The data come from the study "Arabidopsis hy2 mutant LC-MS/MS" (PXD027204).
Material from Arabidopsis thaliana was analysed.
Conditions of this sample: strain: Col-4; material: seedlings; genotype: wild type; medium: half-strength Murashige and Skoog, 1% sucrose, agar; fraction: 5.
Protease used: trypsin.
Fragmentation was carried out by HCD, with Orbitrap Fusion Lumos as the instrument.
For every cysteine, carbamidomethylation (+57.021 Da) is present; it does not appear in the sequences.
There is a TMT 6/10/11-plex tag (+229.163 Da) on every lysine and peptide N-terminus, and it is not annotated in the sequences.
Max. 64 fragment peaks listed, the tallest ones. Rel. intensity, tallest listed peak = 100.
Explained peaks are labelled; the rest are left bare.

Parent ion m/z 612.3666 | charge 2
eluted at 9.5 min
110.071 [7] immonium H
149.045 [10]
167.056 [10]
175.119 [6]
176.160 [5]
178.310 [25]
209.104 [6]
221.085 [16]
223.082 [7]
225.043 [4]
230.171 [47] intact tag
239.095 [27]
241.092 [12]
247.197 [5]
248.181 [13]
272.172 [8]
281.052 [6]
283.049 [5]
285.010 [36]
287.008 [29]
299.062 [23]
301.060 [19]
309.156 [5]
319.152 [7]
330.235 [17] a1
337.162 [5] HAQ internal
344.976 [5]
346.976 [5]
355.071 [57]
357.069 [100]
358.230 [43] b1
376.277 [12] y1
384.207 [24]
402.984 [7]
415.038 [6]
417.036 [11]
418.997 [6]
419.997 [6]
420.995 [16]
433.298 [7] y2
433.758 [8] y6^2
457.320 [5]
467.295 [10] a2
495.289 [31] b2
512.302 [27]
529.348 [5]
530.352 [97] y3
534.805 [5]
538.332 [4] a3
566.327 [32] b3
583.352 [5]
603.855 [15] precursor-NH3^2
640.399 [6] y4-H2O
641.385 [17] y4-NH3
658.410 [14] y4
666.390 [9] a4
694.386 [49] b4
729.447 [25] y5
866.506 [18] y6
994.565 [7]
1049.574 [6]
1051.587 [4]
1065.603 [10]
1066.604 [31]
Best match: QHAQPGK - 0.99
Monoisotopic mass: 1222.7188 Da
Precursor mass error: -0.1 ppm
Explained intensity: 43%
Observed mass: 1222.719 Da
Residues the ladder does not order: none